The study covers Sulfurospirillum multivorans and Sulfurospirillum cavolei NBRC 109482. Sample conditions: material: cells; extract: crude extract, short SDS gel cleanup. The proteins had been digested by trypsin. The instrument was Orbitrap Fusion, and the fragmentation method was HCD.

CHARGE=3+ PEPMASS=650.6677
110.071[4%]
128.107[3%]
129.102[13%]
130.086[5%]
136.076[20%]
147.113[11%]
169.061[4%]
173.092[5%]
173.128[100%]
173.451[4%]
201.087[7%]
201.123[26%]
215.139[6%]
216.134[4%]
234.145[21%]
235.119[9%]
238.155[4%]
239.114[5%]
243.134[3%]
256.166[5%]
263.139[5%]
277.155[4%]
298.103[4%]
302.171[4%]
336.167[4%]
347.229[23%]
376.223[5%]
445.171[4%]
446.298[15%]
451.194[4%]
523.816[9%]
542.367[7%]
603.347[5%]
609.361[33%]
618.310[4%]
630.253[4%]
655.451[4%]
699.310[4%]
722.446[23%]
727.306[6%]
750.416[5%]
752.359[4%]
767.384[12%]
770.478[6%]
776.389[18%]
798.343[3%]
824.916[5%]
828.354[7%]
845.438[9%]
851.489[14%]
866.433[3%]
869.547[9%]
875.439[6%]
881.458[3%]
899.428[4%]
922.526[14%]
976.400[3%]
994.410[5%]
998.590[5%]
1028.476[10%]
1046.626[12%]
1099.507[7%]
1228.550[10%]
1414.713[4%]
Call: SITPHTDFEAEIYVLSK
Confidence: 0.99
Lower-ranked matches: none in contention
Modified residues: none; Molecular formula: C89H136N20O29; Bonds covered: 14 of 16; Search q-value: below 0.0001; From protein: Elongation factor Tu (tuf, A0AA86DX87); Organism: Sulfurospirillum multivorans
Peaks accounted for:
  147.113 y_1
  234.145 y_2
  347.229 y_3
  446.298 y_4
  609.361 y_5
  722.446 y_6
  851.489 y_7
  922.526 y_8
  1414.713 y_12
  776.389 y_13(2+)
  824.916 y_14(2+)
  875.439 y_15(2+)
  201.123 b_2
  302.171 b_3
  752.359 b_7
  899.428 b_8
  1028.476 b_9
  1099.507 b_10
  1228.550 b_11
  129.102 y_1-H2O
  130.086 y_1-NH3
  216.134 y_2-H2O
  215.139 y_4-NH3(2+)
  767.384 y_13-H2O(2+)
  866.433 y_15-H2O(2+)
  173.128 a_2
  173.092 internal EA-CO
  201.087 internal EA
  235.119 internal PH
  239.114 internal HT
  243.134 internal EI
  263.139 internal YV
  277.155 internal IY
  336.167 internal TPH
  376.223 internal IYV
  451.194 internal PHTD
  727.306 internal PHTDFE
  110.071 Imm-H
  136.076 Imm-Y